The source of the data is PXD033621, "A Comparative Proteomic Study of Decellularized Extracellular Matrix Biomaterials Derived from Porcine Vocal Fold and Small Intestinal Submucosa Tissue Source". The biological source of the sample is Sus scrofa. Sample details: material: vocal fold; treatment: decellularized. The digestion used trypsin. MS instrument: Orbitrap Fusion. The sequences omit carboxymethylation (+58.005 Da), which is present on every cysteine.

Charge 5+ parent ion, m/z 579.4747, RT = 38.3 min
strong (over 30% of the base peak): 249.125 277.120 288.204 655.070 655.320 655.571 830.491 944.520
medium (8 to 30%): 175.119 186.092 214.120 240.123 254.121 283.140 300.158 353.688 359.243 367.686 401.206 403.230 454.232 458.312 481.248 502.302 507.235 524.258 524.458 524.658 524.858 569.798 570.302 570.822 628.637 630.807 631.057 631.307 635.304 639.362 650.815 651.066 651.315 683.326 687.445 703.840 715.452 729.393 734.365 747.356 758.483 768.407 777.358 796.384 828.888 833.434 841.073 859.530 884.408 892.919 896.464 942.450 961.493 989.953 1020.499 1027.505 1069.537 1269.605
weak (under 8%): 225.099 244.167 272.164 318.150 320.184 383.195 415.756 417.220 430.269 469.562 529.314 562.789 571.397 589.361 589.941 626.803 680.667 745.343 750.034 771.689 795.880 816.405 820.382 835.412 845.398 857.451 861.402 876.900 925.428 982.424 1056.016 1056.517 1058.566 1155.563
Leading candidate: FEPGQSHAGVVQYSHNQMQEHVDLR, 99%
PTMs: none
Monoisotopic mass: 2892.3362 Da
Precursor mass error: +0.3 ppm
Intensity explained: 41%
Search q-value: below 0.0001
Neutral mass: 2892.337 Da
Order taken from the database: F1-E2, P3-S6, G9-V10
Explained peaks:
  175.12 y1
  288.20 y2
  403.23 y3
  502.30 y4
  639.36 y5
  320.18 y5++
  768.41 y6
  896.46 y7
  1027.51 y8
  1155.56 y9
  1269.61 y10
  635.30 y10++
  703.84 y11++
  469.56 y11+++
  747.36 y12++
  828.89 y13++
  892.92 y14++
  942.45 y15++
  628.64 y15+++
  1020.50 y17++
  680.67 y17+++
  1056.02 y18++
  750.03 y19+++
  524.26 y23^5
  277.12 b2
  626.80 y10-NH3++
  820.38 y13-NH3++
  884.41 y14-NH3++
  861.40 b16-NH3++
  925.43 b17-NH3++
  249.13 a2
  283.14 internal-PGQ
  507.24 internal-PGQSH
  524.46 y23^5 13C
  524.66 y23^5 13C2
  524.86 y23^5 13C3
  1056.52 y18++ 13C